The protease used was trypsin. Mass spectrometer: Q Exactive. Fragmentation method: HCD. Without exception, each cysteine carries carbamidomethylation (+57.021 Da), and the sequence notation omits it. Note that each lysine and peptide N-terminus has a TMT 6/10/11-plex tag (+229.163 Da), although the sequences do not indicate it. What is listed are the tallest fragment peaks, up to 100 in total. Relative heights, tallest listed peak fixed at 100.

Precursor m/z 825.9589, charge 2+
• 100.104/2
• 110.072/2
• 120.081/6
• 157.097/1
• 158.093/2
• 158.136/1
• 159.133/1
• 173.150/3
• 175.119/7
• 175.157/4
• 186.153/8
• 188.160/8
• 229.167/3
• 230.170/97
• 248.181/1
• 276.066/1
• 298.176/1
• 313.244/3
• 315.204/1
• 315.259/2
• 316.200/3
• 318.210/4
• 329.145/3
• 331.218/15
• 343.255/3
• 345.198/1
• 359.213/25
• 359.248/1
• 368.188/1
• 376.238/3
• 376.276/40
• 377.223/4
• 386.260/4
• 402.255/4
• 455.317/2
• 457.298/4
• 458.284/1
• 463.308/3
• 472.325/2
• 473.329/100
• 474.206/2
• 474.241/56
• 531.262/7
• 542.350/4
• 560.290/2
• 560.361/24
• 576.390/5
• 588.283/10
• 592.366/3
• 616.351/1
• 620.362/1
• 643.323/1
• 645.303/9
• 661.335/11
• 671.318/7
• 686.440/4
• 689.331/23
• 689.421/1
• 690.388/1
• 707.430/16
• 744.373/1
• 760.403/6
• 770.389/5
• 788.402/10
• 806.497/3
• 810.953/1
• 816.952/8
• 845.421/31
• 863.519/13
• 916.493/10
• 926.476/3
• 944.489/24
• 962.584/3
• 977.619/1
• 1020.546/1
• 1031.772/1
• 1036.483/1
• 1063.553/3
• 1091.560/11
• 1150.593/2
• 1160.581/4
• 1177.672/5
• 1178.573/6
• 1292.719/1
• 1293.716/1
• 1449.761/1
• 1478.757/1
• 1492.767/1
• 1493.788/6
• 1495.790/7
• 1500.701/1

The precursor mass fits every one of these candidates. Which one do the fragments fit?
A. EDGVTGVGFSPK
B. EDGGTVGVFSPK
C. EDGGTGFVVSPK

Which one? B, EDGGTVGVFSPK. Looking at matched b and y ions, we get 14 for A, 17 for B and 13 for C.

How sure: 0.99
Explained peaks: F immonium at 120.081; int VG at 157.097; whole tag at 230.170; a1 at 331.218; b1 at 359.213; y1-NH3 at 359.248; y1 at 376.276; y2-H2O at 455.317; y2 at 473.329; b2 at 474.241; b3 at 531.262; y3-H2O at 542.350; a4 at 560.290; y3 at 560.361; b4 at 588.283; a5 at 661.335; b5-H2O at 671.318; b5 at 689.331; y4-H2O at 689.421; y4 at 707.430; a6 at 760.403; b6-H2O at 770.389; b6 at 788.402; y5 at 806.497; precursor-H2O^2+ at 816.952; b7 at 845.421; y6 at 863.519; a8 at 916.493; b8-H2O at 926.476; b8 at 944.489; y7 at 962.584; b9 at 1091.560; b10-H2O at 1160.581; y10 at 1177.672